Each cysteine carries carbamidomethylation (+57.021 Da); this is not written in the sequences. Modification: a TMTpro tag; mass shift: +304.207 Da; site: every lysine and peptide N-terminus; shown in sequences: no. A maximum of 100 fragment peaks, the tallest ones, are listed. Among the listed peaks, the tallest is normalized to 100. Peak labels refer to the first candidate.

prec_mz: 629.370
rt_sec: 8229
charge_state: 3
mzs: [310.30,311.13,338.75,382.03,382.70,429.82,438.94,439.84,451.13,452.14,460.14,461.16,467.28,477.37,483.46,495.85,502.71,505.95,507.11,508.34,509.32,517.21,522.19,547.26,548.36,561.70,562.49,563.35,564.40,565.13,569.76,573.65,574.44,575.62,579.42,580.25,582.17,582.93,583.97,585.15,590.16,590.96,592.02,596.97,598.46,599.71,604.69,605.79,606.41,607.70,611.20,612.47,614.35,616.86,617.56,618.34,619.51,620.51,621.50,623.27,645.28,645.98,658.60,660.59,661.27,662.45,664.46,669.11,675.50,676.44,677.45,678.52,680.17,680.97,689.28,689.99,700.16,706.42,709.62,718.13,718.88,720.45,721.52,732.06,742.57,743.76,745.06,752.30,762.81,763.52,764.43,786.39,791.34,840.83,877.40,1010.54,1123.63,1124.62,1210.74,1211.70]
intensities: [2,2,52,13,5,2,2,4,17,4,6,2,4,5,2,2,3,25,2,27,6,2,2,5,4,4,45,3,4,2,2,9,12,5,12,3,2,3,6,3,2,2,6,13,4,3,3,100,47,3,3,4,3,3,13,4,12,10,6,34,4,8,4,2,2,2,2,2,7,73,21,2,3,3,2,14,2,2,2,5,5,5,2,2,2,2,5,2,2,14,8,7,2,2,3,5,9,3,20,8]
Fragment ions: {"b9^2": 605.79, "y4": 676.44, "y4^2": 338.75, "b8^2": 562.49, "prec-18^3": 623.27, "y2": 508.34, "b7^2": 505.95, "y4+i": 677.45, "b9": 1210.74, "b11^2": 689.99, "y5": 763.52, "b9-18^2": 596.97, "y3": 579.42, "b8": 1123.63, "y5+i": 764.43, "b9+i": 1211.70, "y2+i": 509.32, "b7": 1010.54, "y7^2": 467.28, "b8+i": 1124.62, "y3+i": 580.25, "y6^2": 438.94}
Best hit: GLPFYAGLSPAGK (almost certain, 99%)
Modified residues: only the fixed ones; Formula: C77[13C]14H142N16[15N]4O22; Calculated monoisotopic mass: 1885.0959 Da; Matched intensity: 58%; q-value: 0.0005; Species: Homo sapiens

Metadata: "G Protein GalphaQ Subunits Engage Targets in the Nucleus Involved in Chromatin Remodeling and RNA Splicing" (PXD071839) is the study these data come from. The sample was taken from Homo sapiens. Proximity labeling screen to identify signaling partners of the G protein alpha subunit Galphaq in HEK293A cells using TurboID fused to wild-type or constitutively active (Q209L) Galphaq, with a plasma membrane-targeted TurboID-CaaX as a non-specific control, each in triplicate. Biotinylated proteins were captured by streptavidin and quantified by TMT10plex multiplexed LC-MS/MS. Cleaved with trypsin. MS instrument: Orbitrap Fusion | fragmentation: CID. Low-resolution MS/MS; allow 0.5 m/z on fragment masses.